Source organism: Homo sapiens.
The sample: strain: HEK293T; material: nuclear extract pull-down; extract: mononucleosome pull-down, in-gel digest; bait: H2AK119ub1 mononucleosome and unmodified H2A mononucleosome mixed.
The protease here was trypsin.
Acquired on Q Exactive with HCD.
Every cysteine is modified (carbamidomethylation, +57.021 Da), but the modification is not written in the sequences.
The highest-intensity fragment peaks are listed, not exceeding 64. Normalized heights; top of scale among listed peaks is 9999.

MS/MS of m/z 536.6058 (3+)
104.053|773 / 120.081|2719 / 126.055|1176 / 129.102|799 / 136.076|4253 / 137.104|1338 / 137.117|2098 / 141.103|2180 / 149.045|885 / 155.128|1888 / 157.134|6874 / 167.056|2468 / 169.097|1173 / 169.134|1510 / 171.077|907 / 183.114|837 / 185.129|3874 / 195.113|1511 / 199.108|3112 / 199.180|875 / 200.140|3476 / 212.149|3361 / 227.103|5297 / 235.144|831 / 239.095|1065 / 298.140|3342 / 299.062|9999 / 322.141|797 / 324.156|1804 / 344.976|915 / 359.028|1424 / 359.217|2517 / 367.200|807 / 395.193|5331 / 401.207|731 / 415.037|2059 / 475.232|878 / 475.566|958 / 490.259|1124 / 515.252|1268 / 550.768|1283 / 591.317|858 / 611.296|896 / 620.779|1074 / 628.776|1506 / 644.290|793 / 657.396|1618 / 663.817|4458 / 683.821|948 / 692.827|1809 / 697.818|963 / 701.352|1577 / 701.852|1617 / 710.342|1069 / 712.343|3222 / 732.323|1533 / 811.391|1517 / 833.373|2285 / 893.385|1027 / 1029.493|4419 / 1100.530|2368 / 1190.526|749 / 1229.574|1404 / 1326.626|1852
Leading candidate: IAPPEAPITGYM[+15.9949]FGK [probable]
Mods: oxidation on M12
Molecular formula: C75H114N16O21S
Precursor mass error: -6.8 ppm
Share of listed intensity explained: 33%
Bonds covered: 5 of 14
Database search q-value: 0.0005
Source protein: Poly [ADP-ribose] polymerase 2 (PARP2, Q9UGN5)
Protein positions: 445-459
Taxon: Homo sapiens
Measured neutral mass: 1606.796 Da
Order not shown by the fragments: I1-A2, P7-K15
Peak annotations: y9 1029.493 | y9++ 515.252 | y10 1100.530 | y10++ 550.768 | y11 1229.574 | y12 1326.626 | y12++ 663.817 | y13++ 712.343 | y13+++ 475.232 | b2 185.129 | y1-H2O 129.102 | b5-H2O 490.259 | a2 157.134 | immonium M 104.053 | immonium F 120.081 | immonium Y 136.076 | y13+++ M+1 475.566